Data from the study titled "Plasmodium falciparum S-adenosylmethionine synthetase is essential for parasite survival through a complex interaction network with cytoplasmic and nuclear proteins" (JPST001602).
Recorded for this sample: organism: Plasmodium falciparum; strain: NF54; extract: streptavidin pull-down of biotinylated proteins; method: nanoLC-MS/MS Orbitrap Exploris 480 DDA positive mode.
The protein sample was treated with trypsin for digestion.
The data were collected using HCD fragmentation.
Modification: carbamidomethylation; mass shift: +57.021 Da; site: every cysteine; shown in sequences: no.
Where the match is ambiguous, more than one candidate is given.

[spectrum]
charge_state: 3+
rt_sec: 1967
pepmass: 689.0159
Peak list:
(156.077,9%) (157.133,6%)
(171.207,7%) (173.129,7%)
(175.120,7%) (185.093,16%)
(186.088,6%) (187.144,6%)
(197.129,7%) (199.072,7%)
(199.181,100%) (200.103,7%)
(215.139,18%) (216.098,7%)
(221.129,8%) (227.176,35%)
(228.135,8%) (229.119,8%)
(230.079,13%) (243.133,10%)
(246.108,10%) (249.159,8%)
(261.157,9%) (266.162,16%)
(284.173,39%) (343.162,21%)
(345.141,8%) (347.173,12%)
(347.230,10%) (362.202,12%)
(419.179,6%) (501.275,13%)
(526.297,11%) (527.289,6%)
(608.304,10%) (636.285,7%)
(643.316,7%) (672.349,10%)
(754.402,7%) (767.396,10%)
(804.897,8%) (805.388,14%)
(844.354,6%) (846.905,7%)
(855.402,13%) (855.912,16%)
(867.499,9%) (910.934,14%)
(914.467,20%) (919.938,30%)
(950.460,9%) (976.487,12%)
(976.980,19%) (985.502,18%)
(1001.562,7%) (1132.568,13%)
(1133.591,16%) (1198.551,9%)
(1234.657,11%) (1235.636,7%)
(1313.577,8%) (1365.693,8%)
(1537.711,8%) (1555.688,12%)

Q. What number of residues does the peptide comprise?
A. Its length is 17 residues.

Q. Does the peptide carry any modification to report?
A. No modifications to list.

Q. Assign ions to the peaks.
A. 284.173 is y2 +HK; 526.297 is y4 +EI; 754.402 is y6 +LD; 867.499 is y7 +I; 1133.591 is y9 +HE; 1234.657 is y10 +T; 1365.693 is y11 +M; 804.897 is y13++ +NE; 855.402 is y14++ +T; 919.938 is y15++ +E; 976.487 is y16++ +L; 227.176 is b2 +IL; 1198.551 is b10; 266.162 is y2-H2O; 846.905 is y14-NH3++; 910.934 is y15-H2O++; 199.181 is a2; 215.139 is int LE-CO; 216.098 is int TN; 229.119 is int LD; 243.133 is int LE; 345.141 is int ETN; 976.980 is y16++ iso1

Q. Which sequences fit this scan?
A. ILETNEMTHEILDEIHK, 0.99

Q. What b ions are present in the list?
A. b2 and b10.

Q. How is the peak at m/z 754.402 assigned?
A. For m/z 754.402, the assignment is y6: the last 6 residues (LDEIHK), charge 1+.

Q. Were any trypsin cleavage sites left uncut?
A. Missed sites: 0.

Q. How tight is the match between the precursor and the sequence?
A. Referenced to the computed m/z of 689.0139, the error is +3.0 ppm.